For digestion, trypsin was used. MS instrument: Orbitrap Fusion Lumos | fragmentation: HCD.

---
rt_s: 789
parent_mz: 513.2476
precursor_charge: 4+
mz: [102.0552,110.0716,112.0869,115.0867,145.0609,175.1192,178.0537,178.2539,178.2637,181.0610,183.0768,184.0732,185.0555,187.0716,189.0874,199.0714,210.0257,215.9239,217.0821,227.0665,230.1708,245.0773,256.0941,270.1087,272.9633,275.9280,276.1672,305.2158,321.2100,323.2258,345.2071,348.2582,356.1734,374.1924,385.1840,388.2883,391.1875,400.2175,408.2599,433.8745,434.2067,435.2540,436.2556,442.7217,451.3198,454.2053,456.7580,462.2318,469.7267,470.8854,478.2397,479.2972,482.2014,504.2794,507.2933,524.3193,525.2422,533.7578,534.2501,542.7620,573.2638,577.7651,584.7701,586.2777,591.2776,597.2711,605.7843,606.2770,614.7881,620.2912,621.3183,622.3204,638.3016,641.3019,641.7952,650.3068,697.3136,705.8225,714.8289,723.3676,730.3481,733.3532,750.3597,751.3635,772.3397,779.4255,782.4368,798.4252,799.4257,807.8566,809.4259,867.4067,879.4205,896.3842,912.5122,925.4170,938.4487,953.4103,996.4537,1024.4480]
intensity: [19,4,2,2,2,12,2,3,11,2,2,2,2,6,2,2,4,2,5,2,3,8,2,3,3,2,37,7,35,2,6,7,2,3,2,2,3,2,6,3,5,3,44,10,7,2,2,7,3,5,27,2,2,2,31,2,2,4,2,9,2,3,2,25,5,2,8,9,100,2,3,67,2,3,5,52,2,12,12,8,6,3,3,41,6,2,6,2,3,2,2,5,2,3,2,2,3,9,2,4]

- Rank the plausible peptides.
  [TMTpro]-MADEAGSEAHREGETR
Reliability: secure, 99%

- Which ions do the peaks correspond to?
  {"175.12": "y1 +R", "276.17": "y2 +T", "462.23": "y4 +GE", "591.28": "y5 +E", "374.19": "y6(2+) +R", "442.72": "y7(2+) +H", "478.24": "y8(2+) +A", "542.76": "y9(2+) +E", "586.28": "y10(2+) +S", "391.19": "y10(3+)", "614.79": "y11(2+) +G", "650.31": "y12(2+) +A", "433.87": "y12(3+)", "714.83": "y13(2+) +E", "772.34": "y14(2+) +D", "807.86": "y15(2+) +A", "436.26": "b1 +[TMTpro]-M", "507.29": "b2 +A", "622.32": "b3 +D", "751.36": "b4 +E", "879.42": "b6 +AG", "730.35": "b11(2+)", "573.26": "y5-H2O", "867.41": "y7-NH3", "434.21": "y7-NH3(2+)", "938.45": "y8-NH3", "469.73": "y8-NH3(2+)", "533.76": "y9-H2O(2+)", "534.25": "y9-NH3(2+)", "577.77": "y10-NH3(2+)", "605.78": "y11-H2O(2+)", "606.28": "y11-NH3(2+)", "641.30": "y12-H2O(2+)", "641.80": "y12-NH3(2+)", "705.82": "y13-H2O(2+)", "733.35": "b4-H2O", "408.26": "a1", "479.30": "a2", "723.37": "a4", "145.06": "GS internal", "187.07": "AD internal", "189.09": "SE-CO internal", "199.07": "SE-H2O internal", "217.08": "SE internal", "227.07": "DE-H2O internal", "245.08": "DE internal", "102.06": "imm. E", "110.07": "imm. H", "112.09": "imm. R-NH3", "305.22": "tag ion"}

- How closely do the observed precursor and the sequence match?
  From the calculated m/z, 513.2449, an error of +5.2 ppm follows.

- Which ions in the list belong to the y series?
  y1, y2, y4, y5, y6, y7, y8, y9, y10, y11, y12, y13, y14 and y15.

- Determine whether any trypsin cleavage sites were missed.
  1, after R11.